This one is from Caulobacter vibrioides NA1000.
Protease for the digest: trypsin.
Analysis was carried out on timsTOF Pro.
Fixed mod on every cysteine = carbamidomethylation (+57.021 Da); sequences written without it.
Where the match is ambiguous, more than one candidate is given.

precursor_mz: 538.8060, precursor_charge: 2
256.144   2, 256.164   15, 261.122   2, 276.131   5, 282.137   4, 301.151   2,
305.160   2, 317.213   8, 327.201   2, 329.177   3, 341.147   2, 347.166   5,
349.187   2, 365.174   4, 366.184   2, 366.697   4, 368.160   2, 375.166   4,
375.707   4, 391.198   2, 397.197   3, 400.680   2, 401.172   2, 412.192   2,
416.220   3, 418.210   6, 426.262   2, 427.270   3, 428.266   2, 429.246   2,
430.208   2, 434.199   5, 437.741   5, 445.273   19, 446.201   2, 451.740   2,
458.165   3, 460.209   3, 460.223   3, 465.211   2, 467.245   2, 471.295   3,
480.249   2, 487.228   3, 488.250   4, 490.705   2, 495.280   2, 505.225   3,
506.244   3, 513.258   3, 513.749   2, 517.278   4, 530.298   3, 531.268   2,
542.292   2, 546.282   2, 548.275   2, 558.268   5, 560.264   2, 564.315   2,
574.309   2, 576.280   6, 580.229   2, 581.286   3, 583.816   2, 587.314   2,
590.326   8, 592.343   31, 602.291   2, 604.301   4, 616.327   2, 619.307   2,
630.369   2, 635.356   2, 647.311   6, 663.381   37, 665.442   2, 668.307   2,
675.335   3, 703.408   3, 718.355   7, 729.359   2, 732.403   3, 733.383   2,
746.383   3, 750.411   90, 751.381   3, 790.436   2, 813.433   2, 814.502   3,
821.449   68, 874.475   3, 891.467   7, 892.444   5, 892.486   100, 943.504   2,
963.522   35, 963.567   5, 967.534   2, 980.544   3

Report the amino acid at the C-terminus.
Lysine, symbol K.

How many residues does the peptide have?
It contains 11 residues.

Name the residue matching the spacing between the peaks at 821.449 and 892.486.
They sit 71.037 apart, and that matches alanine (A) (residue mass 71.037).

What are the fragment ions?
* 892.486 = y9
* 750.411 = y7
* 821.449 = y8
* 663.381 = y6
* 963.522 = y10
* 592.343 = y5
* 445.273 = y4
* 256.164 = b3
* 317.213 = y3
* 418.210 = internal-AFQA
* 276.131 = internal-FQ
* 434.199 = internal-SAFQ
* 437.741 = y9-H2O++
* 375.707 = y7++
* 530.298 = precursor-NH3++
* 874.475 = y9-H2O
* 732.403 = y7-H2O
* 327.201 = b4
* 733.383 = y7-NH3
* 301.151 = internal-AAAS

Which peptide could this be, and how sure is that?
LAAASAFQAVK
Conf.: almost certain, 99%

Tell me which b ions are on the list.
b3 and b4.